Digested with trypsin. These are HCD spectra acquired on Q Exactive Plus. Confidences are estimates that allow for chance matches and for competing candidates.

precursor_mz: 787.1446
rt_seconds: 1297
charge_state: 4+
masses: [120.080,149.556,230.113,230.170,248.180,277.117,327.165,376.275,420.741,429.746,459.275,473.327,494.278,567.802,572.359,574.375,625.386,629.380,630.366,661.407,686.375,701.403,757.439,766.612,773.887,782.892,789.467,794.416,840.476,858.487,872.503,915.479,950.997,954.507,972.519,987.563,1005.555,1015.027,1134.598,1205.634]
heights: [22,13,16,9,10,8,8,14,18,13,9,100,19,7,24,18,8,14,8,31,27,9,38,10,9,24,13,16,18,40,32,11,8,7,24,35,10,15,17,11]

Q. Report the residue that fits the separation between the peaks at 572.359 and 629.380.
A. The spacing comes out at 57.021. That corresponds to glycine (G), residue mass 57.021.

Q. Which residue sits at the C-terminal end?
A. It is lysine (K).

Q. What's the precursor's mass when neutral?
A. Mass (neutral) 3144.549 Da, computed as (m/z − 1.00728) × 4.

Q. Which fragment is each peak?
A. 376.275 y1 | 473.327 y2 | 574.375 y3 | 661.407 y4 | 789.467 y5 | 987.563 y7 | 459.275 b3 | 572.359 b4 | 629.380 b5 | 757.439 b6 | 858.487 b7 | 1005.555 b8 | 1134.598 b9 | 1205.634 b10 | 872.503 y6-H2O | 840.476 b7-H2O | 782.892 prec-NH3++++ | 230.113 int(QT) | 277.117 int(FE) | 327.165 int(QPT) | 120.080 imm. F | 230.170 cleaved tag

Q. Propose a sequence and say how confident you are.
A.
* [TMT6plex]-GATIGQTFEASSNAYTSDQPTQSTPK[TMT6plex], firm, 99%

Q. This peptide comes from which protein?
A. Putative ubiquitin binding protein (CTHT_0004050, G0RZS8, Chaetomium thermophilum), residues 472 to 497.

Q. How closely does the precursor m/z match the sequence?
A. Taking 787.1477 as the calculated m/z, the error equals -3.9 ppm.

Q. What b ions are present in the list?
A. b3, b4, b5, b6, b7, b8, b9 and b10.

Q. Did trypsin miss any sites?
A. The peptide contains none.